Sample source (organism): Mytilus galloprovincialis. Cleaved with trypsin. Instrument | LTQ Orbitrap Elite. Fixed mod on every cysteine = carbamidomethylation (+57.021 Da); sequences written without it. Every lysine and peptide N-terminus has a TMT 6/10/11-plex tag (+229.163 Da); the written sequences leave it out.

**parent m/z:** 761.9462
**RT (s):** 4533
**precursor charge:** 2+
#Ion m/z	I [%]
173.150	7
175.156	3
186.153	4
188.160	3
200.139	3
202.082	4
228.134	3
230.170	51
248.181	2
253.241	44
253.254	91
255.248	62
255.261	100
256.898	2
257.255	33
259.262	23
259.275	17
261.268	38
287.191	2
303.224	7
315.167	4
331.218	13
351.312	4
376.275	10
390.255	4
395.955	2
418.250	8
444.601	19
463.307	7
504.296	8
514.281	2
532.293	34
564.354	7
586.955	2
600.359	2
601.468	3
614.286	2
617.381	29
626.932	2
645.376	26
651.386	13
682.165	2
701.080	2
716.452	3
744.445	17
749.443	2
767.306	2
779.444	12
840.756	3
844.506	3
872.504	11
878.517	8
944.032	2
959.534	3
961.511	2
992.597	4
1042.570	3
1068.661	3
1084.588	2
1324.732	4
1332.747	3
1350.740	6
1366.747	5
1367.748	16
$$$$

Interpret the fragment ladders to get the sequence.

The precursor sits at m/z 761.9462 with charge 2+, so the neutral mass is 1521.878 Da.

y ions read from the C-terminal end; the starting point is water plus a proton (19.018):
y1 376.275: +357.257 = K(+229.16)
y2 463.307: +87.032 = S
y3 564.354: +101.047 = T
y4 651.386: +87.032 = S
y5 779.444: +128.058 = Q
y6 878.517: +99.073 = V
MH+ exceeds the last y ion by 644.37, corresponding to residues left unassigned

b series, read from the N-terminus, beginning at a proton (1.007):
b1 331.218: +330.211 = T with the terminal +229.16
b2 418.250: +87.032 = S
b3 532.293: +114.043 = N
b4 645.376: +113.083 = L/I
b5 744.445: +99.069 = V
b6 872.504: +128.059 = Q
b7 959.534: +87.030 = S
Mass difference, last b ion to MH+ minus H2O: 545.34 = residues left unassigned

Peptide: TSNIVQSTSK | calculated mass: 1521.877 Da. These steps cannot tell L from I.

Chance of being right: 0.99
Annotation: 230.17 [cleaved tag]; 532.29 [b3]; 617.38 [a4]; 645.38 [b4]; 744.45 [b5]; 331.22 [b1]; 651.39 [y4]; 779.44 [y5]; 872.50 [b6]; 376.28 [y1]; 418.25 [b2]; 504.30 [a3]; 878.52 [y6]; 463.31 [y2]; 564.35 [y3]; 303.22 [a1]; 390.26 [a2]; 315.17 [int. SNI]; 844.51 [a6]; 716.45 [a5]; 959.53 [b7]; 1042.57 [b8-H2O]; 514.28 [b3-H2O]